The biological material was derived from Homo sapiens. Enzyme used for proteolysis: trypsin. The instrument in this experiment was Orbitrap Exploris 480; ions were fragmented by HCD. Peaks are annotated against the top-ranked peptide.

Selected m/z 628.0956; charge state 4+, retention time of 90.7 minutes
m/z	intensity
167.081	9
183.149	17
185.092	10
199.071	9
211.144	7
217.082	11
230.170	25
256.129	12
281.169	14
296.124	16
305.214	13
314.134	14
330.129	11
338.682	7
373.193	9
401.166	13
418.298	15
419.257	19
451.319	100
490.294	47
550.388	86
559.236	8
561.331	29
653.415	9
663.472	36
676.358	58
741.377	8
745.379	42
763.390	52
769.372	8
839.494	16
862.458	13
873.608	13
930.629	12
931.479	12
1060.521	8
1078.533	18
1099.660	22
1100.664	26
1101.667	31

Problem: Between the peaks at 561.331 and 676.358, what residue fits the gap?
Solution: The distance between the peaks is 115.027, which fits the residue mass of aspartate (D), 115.027.

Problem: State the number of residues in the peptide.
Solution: The peptide is 19 residues long.

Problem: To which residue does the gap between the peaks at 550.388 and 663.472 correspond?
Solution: The distance between the peaks is 113.084, which fits the residue mass of leucine or isoleucine (L/I), 113.084.

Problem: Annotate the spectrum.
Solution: y1 +K[TMTpro] 451.319 | y2 +V 550.388 | y3 +I 663.472 | y5 +PI 873.608 | y6 +G 930.629 | b1 +[TMTpro]-N 419.257 | b2 +A 490.294 | b3 +A 561.331 | b4 +D 676.358 | b5 +S 763.390 | b6 +V 862.458 | b8 +SE 1078.533 | b5-H2O 745.379 | b7-H2O 931.479 | b8-H2O 1060.521 | int. PS-H2O 167.081 | int. PI-CO 183.149 | int. PS 185.092 | int. SE-H2O 199.071 | int. PI 211.144 | int. SE 217.082 | int. TGP 256.129 | int. SEP-H2O 296.124 | int. SEP 314.134 | int. SEPS 401.166 | int. PSESTG 559.236 | tag ion 305.214

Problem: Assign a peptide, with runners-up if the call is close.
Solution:
1. [TMTpro]-NAADSVSEPSESTGPIIVK[TMTpro] - confident, 99%

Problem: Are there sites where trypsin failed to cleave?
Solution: Zero.

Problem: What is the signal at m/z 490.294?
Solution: m/z 490.294, ion b2, the first 2 residues (NA), charge 1+.

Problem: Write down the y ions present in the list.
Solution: y1, y2, y3, y5 and y6.

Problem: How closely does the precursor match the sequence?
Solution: theoretical_mz=628.0965; error=-1.4 ppm.